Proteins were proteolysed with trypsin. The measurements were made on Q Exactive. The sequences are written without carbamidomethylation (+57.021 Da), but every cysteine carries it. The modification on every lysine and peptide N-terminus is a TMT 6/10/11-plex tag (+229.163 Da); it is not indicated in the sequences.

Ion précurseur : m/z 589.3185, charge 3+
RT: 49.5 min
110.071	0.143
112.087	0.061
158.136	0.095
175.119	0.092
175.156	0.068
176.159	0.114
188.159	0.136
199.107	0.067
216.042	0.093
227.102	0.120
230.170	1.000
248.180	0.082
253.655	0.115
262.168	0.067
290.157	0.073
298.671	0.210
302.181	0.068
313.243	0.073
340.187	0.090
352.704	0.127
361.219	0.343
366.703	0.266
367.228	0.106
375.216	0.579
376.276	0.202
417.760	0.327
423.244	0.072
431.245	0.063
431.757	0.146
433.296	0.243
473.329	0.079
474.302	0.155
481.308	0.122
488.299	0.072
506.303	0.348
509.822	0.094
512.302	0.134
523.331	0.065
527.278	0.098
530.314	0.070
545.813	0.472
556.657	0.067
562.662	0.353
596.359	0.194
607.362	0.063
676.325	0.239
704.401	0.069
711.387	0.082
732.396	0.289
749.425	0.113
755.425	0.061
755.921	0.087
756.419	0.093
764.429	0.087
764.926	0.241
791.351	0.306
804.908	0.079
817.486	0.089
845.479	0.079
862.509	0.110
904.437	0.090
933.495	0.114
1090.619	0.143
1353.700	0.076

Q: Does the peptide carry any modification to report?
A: Yes, this peptide carries phosphorylation on Y8.

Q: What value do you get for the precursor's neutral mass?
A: Evaluating 3 × (m/z − 1.00728) gives 1764.934 Da.

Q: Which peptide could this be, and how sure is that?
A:
1. HRPELIDY[Phospho]GK (confidence 0.99)

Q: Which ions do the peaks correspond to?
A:
230.170: tag ion
375.216: b4++
545.813: b7++
506.303: b2-NH3
791.351: y4
732.396: b4-NH3
366.703: b4-NH3++
433.296: y2
676.325: y3
376.276: y1
431.757: b5++
1090.619: b7
110.071: imm. H
227.102: int. PE
253.655: b2-NH3++
749.425: b4
862.509: b5
367.228: b1
216.042: imm. Y(ph)
340.187: int. PEL
904.437: y5
845.479: b5-NH3
423.244: b5-NH3++
488.299: b6++
302.181: b3-NH3++
556.657: p-H3PO4+++
199.107: int. PE-CO
262.168: b2++
523.331: b2
112.087: imm. R-NH3

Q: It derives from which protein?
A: Alpha-actinin-1 (ACTN1, P12814), residues 186 to 195.

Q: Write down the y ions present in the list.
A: y1, y2, y3, y4 and y5.